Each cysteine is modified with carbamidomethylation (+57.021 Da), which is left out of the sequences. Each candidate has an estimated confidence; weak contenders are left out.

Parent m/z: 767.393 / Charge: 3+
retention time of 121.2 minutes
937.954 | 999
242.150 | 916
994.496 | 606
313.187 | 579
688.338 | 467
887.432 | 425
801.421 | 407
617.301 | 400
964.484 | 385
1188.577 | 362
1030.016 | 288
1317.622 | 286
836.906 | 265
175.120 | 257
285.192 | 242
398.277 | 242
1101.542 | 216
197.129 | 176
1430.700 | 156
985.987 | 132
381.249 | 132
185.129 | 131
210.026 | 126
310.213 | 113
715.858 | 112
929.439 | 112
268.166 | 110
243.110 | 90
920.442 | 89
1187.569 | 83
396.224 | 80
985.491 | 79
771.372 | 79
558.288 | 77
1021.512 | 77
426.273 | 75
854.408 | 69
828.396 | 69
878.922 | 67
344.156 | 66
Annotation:
- y1 +R, 175.120
- y6, 617.301
- y7 +A, 688.338
- y8 +L, 801.421
- y9 +Y, 964.484
- y10 +H, 1101.542
- y11 +S, 1188.577
- y12 +E, 1317.622
- y13 +L, 1430.700
- y13++, 715.858
- y15++ +NQ, 836.906
- y16++ +T, 887.432
- y17++ +T, 937.954
- y18++ +L, 994.496
- y19++ +A, 1030.016
- b3 +AGL, 242.150
- b4 +A, 313.187
- b5 +L, 426.273
- y14-NH3++, 771.372
- y15-NH3++, 828.396
- y16-NH3++, 878.922
- y17-NH3++, 929.439
- y18-H2O++, 985.491
- y18-NH3++, 985.987
- a4, 285.192
- a5, 398.277
- internal LA, 185.129
- internal NQ, 243.110
- internal TNQ, 344.156
Sequences that fit: {"AGLALTTNQLESHYLAGGNVDR": "99%"}
Elemental formula: C98H158N30O34 | Share of listed intensity explained: 88% | Species: Staphylococcus aureus | Precursor neutral mass: 2299.157 Da | Stretches of unproven order: A1-L3, N8-Q9, G17-D21

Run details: Sampled organism(s): Staphylococcus aureus. Cytoplasmic protein extracts from cells grown 6 h, trypsin digestion, label-free spectral count nanoLC-MS/MS (TripleTOF 5600 or Q Exactive), in triplicate. Conditions of this sample: material: cytoplasmic proteins; method: label-free nanoLC-MS/MS. Cleavage enzyme: trypsin.